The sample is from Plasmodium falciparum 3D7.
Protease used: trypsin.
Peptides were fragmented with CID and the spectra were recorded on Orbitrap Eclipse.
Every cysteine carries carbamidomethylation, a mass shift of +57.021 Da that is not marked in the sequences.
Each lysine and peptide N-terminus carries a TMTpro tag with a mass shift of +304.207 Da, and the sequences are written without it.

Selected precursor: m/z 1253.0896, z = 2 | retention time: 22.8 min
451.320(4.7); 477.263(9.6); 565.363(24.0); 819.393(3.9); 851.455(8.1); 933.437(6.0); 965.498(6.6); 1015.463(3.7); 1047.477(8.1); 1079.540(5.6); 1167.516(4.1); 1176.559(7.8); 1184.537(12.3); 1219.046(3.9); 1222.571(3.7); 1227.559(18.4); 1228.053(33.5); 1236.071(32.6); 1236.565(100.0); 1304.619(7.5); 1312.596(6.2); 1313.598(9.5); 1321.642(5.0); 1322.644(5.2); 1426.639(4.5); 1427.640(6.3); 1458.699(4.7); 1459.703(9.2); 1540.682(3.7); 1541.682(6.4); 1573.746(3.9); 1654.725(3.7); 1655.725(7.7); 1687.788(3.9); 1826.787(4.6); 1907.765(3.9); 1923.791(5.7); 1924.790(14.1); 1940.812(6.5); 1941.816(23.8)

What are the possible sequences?
GDNNNNNHQNNNGNDNK
Posterior probability: 99%

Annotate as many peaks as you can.
451.320 [y1], 477.263 [b2], 565.363 [y2], 819.393 [b5], 851.455 [y5], 933.437 [b6], 965.498 [y6], 1047.477 [b7], 1079.540 [y7], 1167.516 [b8-NH3], 1176.559 [y8-NH3], 1184.537 [b8], 1304.619 [y9-NH3], 1312.596 [b9], 1313.598 [b9 isotope], 1321.642 [y9], 1322.644 [y9 isotope], 1426.639 [b10], 1427.640 [b10 isotope], 1458.699 [y10], 1540.682 [b11], 1541.682 [b11 isotope], 1654.725 [b12], 1923.791 [b15-NH3], 1940.812 [b15]

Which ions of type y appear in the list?
y1, y2, y5, y6, y7, y9 and y10.

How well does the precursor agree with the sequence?
The theoretical value, m/z 1253.0890, yields a relative error of +0.5 ppm.

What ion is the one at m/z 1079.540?
The peak at m/z 1079.540 is y7: the last 7 residues (NNGNDNK), charge 1+.